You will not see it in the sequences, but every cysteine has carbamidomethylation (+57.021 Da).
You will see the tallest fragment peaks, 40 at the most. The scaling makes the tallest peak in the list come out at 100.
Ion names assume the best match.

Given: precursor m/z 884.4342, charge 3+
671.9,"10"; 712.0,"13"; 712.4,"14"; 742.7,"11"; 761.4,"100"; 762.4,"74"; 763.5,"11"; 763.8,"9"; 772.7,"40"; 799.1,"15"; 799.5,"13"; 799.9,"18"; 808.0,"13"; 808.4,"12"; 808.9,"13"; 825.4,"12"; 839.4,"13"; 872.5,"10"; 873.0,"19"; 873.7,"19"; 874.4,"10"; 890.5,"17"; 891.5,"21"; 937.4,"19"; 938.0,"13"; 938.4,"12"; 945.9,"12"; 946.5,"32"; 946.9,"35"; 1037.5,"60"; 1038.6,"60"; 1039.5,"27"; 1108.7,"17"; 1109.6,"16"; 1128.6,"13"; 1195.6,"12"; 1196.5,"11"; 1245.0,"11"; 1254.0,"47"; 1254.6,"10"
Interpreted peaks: 761.4: y7; 890.5: y8 +E; 1037.5: y9 +F; 1108.7: y10 +A; 1195.6: y11 +S; 1128.6: b10; 671.9: b12++ +IT; 772.7: b14++ +NS; 808.0: b15++ +A; 945.9: b17++ +FE; 799.1: b15-H2O++; 872.5: y8-H2O or b16-H2O++; 1196.5: y11 M+1
ID: AYHEQLSVAEITNSAFEPASM[Oxidation]LVK
Confidence in the match: 0.90
PTMs: oxidation on M21
Formula: C117H183N29O39S
Theoretical neutral mass: 2650.2949 Da
Precursor error: -5.3 ppm
Bond coverage: 7 of 23
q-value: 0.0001
Neutral mass: 2650.281 Da
Order not fixed by the main ion series: A1-E10, I11-T12, P18-K24

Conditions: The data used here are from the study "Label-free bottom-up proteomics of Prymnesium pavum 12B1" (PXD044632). organism=Prymnesium parvum. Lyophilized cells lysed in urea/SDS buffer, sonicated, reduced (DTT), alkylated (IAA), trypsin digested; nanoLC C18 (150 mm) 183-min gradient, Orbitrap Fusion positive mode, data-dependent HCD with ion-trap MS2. The proteins were cleaved with trypsin. Instrument: Orbitrap Fusion (fragmentation by CID). The fragment scans are low resolution (about ±0.5 m/z).